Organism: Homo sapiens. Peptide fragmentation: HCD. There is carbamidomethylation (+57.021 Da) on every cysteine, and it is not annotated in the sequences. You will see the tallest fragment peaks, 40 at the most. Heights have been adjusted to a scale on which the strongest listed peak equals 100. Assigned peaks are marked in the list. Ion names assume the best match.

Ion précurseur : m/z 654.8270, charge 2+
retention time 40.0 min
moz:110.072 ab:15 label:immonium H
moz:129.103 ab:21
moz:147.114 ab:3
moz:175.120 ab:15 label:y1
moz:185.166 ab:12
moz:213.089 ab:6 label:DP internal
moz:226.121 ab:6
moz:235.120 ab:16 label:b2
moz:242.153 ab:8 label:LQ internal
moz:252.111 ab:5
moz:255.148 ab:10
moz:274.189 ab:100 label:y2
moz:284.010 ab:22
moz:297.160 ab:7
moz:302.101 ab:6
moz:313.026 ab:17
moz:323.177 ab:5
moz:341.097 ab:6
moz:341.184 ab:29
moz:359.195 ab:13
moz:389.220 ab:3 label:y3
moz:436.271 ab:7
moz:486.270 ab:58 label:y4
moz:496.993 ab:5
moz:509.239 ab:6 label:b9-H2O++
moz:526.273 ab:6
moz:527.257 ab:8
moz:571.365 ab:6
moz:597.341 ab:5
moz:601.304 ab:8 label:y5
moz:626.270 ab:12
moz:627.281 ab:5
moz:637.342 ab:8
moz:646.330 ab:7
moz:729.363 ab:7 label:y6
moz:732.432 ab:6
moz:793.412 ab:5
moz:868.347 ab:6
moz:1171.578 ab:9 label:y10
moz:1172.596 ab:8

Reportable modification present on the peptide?
None.

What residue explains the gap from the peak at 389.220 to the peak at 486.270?
The separation is 97.050, consistent with proline (P) at residue mass 97.053.

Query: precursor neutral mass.
1307.639 Da; that is (m/z − 1.00728) times 2.

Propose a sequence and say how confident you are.
HPTMLQDPDVR
P(correct): 0.99

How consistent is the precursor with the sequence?
Calculated m/z: 654.8219; error: +7.8 ppm.

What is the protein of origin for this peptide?
Sorting nexin-1 (SNX1, Q13596), residues 252 to 262.

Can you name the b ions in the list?
b2.